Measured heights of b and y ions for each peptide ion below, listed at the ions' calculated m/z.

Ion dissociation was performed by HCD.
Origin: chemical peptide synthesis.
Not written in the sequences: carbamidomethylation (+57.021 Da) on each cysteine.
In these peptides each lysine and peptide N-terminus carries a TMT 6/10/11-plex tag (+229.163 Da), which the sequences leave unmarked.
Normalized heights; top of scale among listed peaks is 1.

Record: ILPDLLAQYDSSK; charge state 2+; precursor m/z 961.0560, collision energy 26
[343.254]=0.450 b1+ / [376.276]=0.090 y1+ / [456.338]=1.000 b2+ / [463.308]=0.040 y2+ / [550.340]=0.510 y3+ / [665.367]=0.100 y4+ / [668.418]=0.450 b4+ / [781.502]=0.120 b5+
[789.932]=0.200 y12++ / [828.430]=0.130 y5+ / [894.586]=0.190 b6+ / [956.489]=0.130 y6+ / [965.623]=0.110 b7+ / [1027.526]=0.210 y7+ / [1093.682]=0.080 b8+ / [1253.694]=0.280 y9+
[1256.745]=0.040 b9+ / [1371.772]=0.310 b10+ / [1465.774]=0.600 y11+ / [1578.858]=0.240 y12+

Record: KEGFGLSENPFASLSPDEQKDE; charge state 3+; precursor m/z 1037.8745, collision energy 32
[358.739]=0.020 b2++ / [460.784]=0.010 b4++ / [489.295]=0.030 b5++ / [545.267]=0.160 y7++ / [545.837]=0.060 b6++ / [587.428]=0.030 b1+ / [588.783]=0.080 y8++ / [589.353]=0.080 b7++
[620.345]=0.070 y3+ / [653.874]=0.220 b8++ / [710.895]=1.000 b9++ / [716.471]=0.030 b2+ / [748.404]=0.070 y4+ / [759.422]=0.220 b10++ / [773.492]=0.010 b3+ / [832.956]=0.480 b11++
[846.420]=0.090 y13++ / [868.475]=0.460 b12++ / [877.446]=0.110 y5+ / [911.991]=0.330 b13++ / [920.561]=0.020 b4+ / [968.533]=0.080 b14++ / [977.582]=0.010 b5+ / [992.473]=0.050 y6+
[1012.049]=0.190 b15++ / [1089.526]=0.560 y7+ / [1118.089]=0.010 b17++ / [1176.558]=0.420 y8+ / [1289.642]=0.090 y9+ / [1306.741]=0.060 b8+ / [1376.674]=0.170 y10+ / [1420.784]=0.140 b9+
[1447.711]=0.080 y11+ / [1594.780]=0.020 y12+ / [1691.833]=0.030 y13+

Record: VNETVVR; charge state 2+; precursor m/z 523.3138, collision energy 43
[175.119]=1.000 y1+ / [274.187]=0.080 y2+ / [329.239]=0.210 b1+ / [373.256]=0.040 y3+ / [443.282]=0.150 b2+ / [474.303]=0.170 y4+ / [572.324]=0.270 b3+ / [603.346]=0.030 y5+
[673.372]=0.340 b4+ / [717.389]=0.090 y6+ / [772.440]=0.130 b5+

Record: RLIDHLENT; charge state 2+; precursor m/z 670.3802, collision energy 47
[120.066]=0.020 y1+ / [364.237]=1.000 b4++ / [386.271]=0.120 b1+ / [432.766]=0.130 b5++ / [489.308]=0.020 b6++ / [499.355]=0.030 b2+ / [612.439]=0.060 b3+ / [727.466]=0.330 b4+
[864.525]=0.060 b5+

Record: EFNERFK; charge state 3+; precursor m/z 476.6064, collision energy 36
[262.176]=0.090 y2++ / [340.226]=0.550 y3++ / [359.213]=0.560 b1+ / [376.276]=0.880 y1+ / [404.748]=0.080 y4++ / [453.238]=0.440 b5++ / [461.769]=0.050 y5++ / [506.281]=0.390 b2+
[523.344]=1.000 y2+ / [535.303]=0.410 y6++ / [620.324]=0.410 b3+ / [749.367]=0.300 b4+ / [1069.599]=0.010 y6+

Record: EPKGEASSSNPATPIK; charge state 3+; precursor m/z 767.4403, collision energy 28
[293.710]=0.070 y3++ / [344.234]=0.050 y4++ / [359.213]=0.130 b1+ / [376.276]=0.140 y1+ / [407.265]=0.020 b3++ / [428.279]=0.130 y6++ / [435.776]=0.010 b4++ / [485.300]=0.020 y7++
[489.360]=0.020 y2+ / [500.297]=0.120 b5++ / [535.816]=0.060 b6++ / [579.332]=0.060 b7++ / [586.413]=0.750 y3+ / [622.848]=0.080 b8++ / [666.364]=0.150 b9++ / [687.460]=0.230 y4+
[723.385]=1.000 b10++ / [758.497]=0.070 y5+ / [771.912]=0.100 b11++ / [807.430]=0.380 b12++ / [855.550]=0.270 y6+ / [857.954]=0.460 b13++ / [963.023]=0.030 b15++ / [969.593]=0.030 y7+
[971.554]=0.070 y15++ / [1056.625]=0.010 y8+ / [1445.764]=0.030 b10+